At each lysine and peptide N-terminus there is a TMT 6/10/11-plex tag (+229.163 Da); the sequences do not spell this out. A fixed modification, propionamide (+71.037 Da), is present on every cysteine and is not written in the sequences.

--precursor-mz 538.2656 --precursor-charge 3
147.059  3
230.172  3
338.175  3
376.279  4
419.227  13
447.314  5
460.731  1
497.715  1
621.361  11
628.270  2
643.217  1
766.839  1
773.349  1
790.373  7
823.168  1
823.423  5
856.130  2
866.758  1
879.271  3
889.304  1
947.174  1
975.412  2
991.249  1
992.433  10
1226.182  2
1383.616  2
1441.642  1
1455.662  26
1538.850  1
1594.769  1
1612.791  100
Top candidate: CRDDSDCAK
Match confidence: near certain, 99%
Mods: only the fixed ones; Theoretical neutral mass: 1611.7751 Da; Error: -0.1 ppm; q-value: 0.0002; Protein's organism: Mus musculus; Neutral mass: 1611.775 Da
Assignments:
147.059  3 (n/a)
230.172  3 (tag ion)
338.175  3 (b3²⁺)
376.279  4 (y1)
419.227  13 (n/a)
447.314  5 (y2)
460.731  1 (n/a)
497.715  1 (n/a)
621.361  11 (y3)
628.270  2 (n/a)
643.217  1 (n/a)
766.839  1 (n/a)
773.349  1 (b4-NH3)
790.373  7 (b4)
823.168  1 (n/a)
823.423  5 (y5)
856.130  2 (n/a)
866.758  1 (n/a)
879.271  3 (n/a)
889.304  1 (n/a)
947.174  1 (n/a)
975.412  2 (b6-NH3)
991.249  1 (n/a)
992.433  10 (b6)
1226.182  2 (n/a)
1383.616  2 (n/a)
1441.642  1 (n/a)
1455.662  26 (n/a)
1538.850  1 (n/a)
1594.769  1 (n/a)
1612.791  100 (parent)

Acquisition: Sample from Mus musculus. The proteins had been digested by trypsin. The data come from LTQ Orbitrap Velos. Note that fragments of known charge are reported as if singly charged.